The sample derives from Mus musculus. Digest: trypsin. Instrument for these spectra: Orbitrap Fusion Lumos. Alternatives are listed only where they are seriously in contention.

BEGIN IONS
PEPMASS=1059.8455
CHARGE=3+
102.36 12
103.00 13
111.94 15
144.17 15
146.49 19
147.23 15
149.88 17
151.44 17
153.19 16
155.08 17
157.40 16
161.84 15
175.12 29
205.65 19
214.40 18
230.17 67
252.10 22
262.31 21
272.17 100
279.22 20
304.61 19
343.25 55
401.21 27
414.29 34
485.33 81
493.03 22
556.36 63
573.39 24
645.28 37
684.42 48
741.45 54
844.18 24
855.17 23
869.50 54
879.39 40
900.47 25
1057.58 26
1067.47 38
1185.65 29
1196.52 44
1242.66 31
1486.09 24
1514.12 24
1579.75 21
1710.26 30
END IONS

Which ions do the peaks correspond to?
155.08 is int GP; 175.12 is y1+; 230.17 is cleaved tag; 272.17 is y2+; 343.25 is b1+; 401.21 is y3+; 414.29 is b2+; 485.33 is b3+; 556.36 is b4+; 645.28 is y5+; 684.42 is b5+; 741.45 is b6+; 869.50 is b7+; 879.39 is y7+; 1057.58 is b9+; 1067.47 is y9+; 1185.65 is b10+; 1196.52 is y10+; 1242.66 is b11+

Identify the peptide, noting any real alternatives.
[TMT6plex]-LAAAQGQTSQGPTQDGGALETSPHEDEPR
Confidence: very strong, 99%

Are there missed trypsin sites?
No site was missed.

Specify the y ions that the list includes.
y1, y2, y3, y5, y7, y9 and y10.

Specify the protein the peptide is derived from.
Elongation factor-like GTPase 1 (Efl1, Q8C0D5), residues 453 to 481.